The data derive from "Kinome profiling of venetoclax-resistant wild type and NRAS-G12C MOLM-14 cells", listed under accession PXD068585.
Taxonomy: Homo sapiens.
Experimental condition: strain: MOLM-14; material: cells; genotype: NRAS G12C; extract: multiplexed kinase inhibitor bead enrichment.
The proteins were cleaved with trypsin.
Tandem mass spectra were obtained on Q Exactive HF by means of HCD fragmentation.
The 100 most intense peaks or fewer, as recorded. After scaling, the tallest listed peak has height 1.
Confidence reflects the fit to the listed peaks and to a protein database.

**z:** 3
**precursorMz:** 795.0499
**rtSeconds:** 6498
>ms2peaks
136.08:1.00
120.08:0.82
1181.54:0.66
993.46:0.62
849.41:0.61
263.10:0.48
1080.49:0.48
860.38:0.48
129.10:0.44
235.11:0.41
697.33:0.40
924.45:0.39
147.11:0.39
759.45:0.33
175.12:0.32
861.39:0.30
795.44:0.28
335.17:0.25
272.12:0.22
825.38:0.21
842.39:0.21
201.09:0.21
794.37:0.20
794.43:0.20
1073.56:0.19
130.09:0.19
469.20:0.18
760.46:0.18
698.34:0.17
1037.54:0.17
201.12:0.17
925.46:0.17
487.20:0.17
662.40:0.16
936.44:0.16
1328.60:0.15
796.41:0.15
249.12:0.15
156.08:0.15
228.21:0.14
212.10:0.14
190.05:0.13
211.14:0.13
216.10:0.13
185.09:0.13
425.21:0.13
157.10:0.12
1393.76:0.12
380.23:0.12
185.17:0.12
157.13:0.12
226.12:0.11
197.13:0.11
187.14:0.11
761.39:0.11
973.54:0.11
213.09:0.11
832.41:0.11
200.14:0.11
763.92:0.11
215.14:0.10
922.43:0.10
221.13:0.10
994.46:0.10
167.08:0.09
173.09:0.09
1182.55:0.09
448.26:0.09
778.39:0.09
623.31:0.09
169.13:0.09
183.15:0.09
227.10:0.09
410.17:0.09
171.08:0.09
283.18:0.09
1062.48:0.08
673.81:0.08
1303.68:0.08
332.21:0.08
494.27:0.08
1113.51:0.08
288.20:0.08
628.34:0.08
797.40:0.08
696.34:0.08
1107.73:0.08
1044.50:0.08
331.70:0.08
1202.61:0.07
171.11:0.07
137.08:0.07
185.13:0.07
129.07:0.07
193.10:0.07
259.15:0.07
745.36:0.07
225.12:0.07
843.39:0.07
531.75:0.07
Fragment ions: y(1) = 147.11, y(3) = 335.17, y(4) = 448.26, y(6) = 696.34, y(7) = 825.38, y(8) = 924.45, y(9) = 1037.54, b(4) = 487.20, b(6) = 697.33, b(9) = 1044.50, b(12)++ = 673.81, y(1)-H2O = 129.10, y(1)-NH3 = 130.09, y(7)-CH4SO = 761.39, y(9)-CH4SO = 973.54, b(7)-H2O = 842.39, b(10)-H2O = 1113.51, b(12)-H2O = 1328.60, internal PSS = 272.12, Y immonium = 136.08, Y immonium M+1 = 137.08, b(6) M+1 = 698.34, b(7)-H2O M+1 = 843.39, y(8) M+1 = 925.46
Proposed sequence: HTM[Oxidation]TPIYPSSNTLVEM[Oxidation]TLGMK (prob. 99%)
Modified residues: oxidation on M3 and oxidation on M16; Calculated monoisotopic mass: 2382.1269 Da; Precursor error: +0.4 ppm; Source protein: Serine/threonine-protein kinase TBK1 (TBK1, Q9UHD2)
Apparently also in the isolation window: DFFTSGSPEETAFR [z=2] - y(1) = 175.12, b(2) = 263.10, b(3) = 410.17, y(4) = 494.27, y(5) = 623.31, y(7) = 849.41, y(8) = 936.44, y(9) = 993.46, y(10) = 1080.49, y(11) = 1181.54